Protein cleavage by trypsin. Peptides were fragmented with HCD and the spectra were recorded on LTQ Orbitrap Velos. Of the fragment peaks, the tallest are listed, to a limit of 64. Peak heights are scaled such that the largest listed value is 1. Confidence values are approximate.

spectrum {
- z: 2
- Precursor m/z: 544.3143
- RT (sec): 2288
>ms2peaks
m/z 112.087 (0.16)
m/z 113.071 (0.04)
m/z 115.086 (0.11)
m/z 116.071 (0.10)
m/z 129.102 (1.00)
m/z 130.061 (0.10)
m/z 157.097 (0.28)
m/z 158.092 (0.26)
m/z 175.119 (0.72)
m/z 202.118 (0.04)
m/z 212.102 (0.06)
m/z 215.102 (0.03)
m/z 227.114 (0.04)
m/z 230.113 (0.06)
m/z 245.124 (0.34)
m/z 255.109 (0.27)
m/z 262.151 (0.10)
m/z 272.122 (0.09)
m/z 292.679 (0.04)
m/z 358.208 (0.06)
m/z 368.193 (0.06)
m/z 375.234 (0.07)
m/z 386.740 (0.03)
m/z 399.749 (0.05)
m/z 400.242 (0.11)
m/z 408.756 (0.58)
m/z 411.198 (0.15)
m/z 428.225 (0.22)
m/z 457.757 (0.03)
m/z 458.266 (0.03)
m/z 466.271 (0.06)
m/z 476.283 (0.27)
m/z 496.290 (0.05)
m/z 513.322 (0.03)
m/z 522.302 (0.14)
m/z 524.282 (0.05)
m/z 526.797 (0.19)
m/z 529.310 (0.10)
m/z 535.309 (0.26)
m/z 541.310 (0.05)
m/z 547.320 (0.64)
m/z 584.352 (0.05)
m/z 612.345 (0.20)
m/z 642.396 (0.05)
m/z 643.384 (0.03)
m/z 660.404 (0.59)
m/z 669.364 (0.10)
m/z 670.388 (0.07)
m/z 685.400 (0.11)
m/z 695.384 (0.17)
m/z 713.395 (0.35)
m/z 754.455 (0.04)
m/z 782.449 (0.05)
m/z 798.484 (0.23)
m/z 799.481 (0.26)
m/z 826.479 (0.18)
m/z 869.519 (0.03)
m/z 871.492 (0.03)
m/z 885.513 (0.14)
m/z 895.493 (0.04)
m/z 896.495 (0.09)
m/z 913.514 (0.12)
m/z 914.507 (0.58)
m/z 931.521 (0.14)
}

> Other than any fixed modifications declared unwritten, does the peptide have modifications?
No, nothing to report.

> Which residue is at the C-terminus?
R = arginine.

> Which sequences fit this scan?
GVDRLATLSR
Match probability: 0.99
Other possibilities: none found

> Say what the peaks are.
175.12 (y1) | 262.15 (y2) | 375.23 (y3) | 476.28 (y4) | 547.32 (y5) | 660.40 (y6) | 408.76 (y7++) | 466.27 (y8++) | 157.10 (b2) | 272.12 (b3) | 428.23 (b4) | 541.31 (b5) | 612.35 (b6) | 713.40 (b7) | 826.48 (b8) | 913.51 (b9) | 158.09 (y1-NH3) | 245.12 (y2-NH3) | 358.21 (y3-NH3) | 529.31 (y5-H2O) | 642.40 (y6-H2O) | 643.38 (y6-NH3) | 799.48 (y7-NH3) | 399.75 (y7-H2O++) | 400.24 (y7-NH3++) | 914.51 (y8-NH3) | 457.76 (y8-NH3++) | 411.20 (b4-NH3) | 524.28 (b5-NH3) | 695.38 (b7-H2O) | 895.49 (b9-H2O) | 129.10 (a2) | 584.35 (a6) | 685.40 (a7) | 798.48 (a8) | 885.51 (a9) | 535.31 (precursor-H2O++) | 215.10 (int VD) | 112.09 (R-NH3 immonium)

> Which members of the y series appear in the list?
y1, y2, y3, y4, y5, y6, y7 and y8.

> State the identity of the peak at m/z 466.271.
m/z 466.271 = y8++; the last 8 residues (DRLATLSR), charge 2+.

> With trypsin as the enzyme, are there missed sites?
The enzyme failed to cut after R4, giving a count of 1.